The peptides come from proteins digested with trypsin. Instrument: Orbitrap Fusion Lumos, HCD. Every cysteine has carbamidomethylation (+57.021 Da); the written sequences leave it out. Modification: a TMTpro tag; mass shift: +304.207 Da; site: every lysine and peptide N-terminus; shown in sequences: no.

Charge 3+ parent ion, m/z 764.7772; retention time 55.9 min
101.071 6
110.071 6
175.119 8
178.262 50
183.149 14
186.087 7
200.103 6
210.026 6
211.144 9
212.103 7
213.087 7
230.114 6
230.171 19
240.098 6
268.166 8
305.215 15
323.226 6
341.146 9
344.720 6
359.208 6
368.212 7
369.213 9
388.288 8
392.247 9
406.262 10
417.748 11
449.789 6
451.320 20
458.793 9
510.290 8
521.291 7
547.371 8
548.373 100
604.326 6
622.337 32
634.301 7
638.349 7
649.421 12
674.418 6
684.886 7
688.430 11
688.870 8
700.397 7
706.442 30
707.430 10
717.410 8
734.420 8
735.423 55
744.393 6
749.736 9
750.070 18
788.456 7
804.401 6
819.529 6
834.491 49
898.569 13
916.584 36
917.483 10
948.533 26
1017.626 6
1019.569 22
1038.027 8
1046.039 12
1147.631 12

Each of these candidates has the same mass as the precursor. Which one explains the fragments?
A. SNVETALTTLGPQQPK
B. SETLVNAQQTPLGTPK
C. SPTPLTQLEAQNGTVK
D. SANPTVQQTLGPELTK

B. Matched b and y ions per candidate: 4 for A, 16 for B, 2 for C and 2 for D.

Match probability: 99%
Peak identities:
y1: 451.32
y2: 548.37
y3: 649.42
y4: 706.44
y5: 819.53
y6: 916.58
y6^2+: 458.79
y7: 1017.63
b1: 392.25
b2: 521.29
b3: 622.34
b4: 735.42
b5: 834.49
b6: 948.53
b7: 1019.57
b8: 1147.63
y4-H2O: 688.43
y4-H2O^2+: 344.72
y6-H2O: 898.57
y6-H2O^2+: 449.79
b3-H2O: 604.33
b4-H2O: 717.41
a4: 707.43
int PL-CO: 183.15
int NA: 186.09
int AQ: 200.10
int PL: 211.14
int QT-H2O: 212.10
int QT: 230.11
int PLG: 268.17
int TPLG: 369.21
imm(Q): 101.07
tag ion: 305.22